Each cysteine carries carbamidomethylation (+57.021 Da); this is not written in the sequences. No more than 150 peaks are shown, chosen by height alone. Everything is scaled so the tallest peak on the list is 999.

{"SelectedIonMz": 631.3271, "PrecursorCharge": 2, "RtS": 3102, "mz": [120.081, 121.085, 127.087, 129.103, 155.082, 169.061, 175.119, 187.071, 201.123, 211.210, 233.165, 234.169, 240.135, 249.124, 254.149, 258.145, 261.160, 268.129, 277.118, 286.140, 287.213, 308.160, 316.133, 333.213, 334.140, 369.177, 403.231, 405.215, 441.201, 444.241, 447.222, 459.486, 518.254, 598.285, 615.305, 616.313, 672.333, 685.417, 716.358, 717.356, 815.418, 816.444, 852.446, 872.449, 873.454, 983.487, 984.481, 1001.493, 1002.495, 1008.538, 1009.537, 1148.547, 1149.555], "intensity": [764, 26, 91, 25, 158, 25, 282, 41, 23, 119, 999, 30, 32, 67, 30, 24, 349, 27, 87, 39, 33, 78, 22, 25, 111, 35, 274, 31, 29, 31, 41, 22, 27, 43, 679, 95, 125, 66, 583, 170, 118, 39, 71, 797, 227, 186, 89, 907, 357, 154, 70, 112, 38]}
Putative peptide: LFEGVTPDLDR (confidence 0.99)
Modifications: none
Precursor mass error: +3.7 ppm
Share of listed intensity explained: 86%
Protein's organism: Brucella abortus
Observed mass: 1260.640 Da
Peak identities: 233.165 [a2] | 1001.493 [y9] | 872.449 [y8] | 120.081 [F immonium] | 615.305 [y5] | 716.358 [y6] | 1002.495 [y9 isotope] | 261.160 [b2] | 175.119 [y1] | 403.231 [y3] | 873.454 [y8 isotope] | 983.487 [y9-H2O] | 717.356 [y6 isotope] | 815.418 [y7] | 1148.547 [y10] | 334.140 [int(FEG)] | 616.313 [y5 isotope] | 277.118 [int(FE)] | 308.160 [y5++] | 249.124 [int(FE-CO)] | 598.285 [y5-NH3] | 447.222 [b4] | 187.071 [int(EG)] | 286.140 [int(EGV)] | 1149.555 [y10 isotope] | 240.135 [int(GVT-H2O)] | 234.169 [a2 isotope] | 441.201 [int(PDLD)] | 268.129 [int(EGV-H2O)] | 518.254 [y4] | 121.085 [F immonium isotope] | 169.061 [int(EG-H2O)] | 258.145 [int(GVT)] | 201.123 [int(VT)]

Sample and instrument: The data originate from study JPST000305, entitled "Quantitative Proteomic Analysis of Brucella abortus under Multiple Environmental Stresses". The origin of the sample is Brucella abortus. The enzyme used for digestion was trypsin. Instrument = Q Exactive.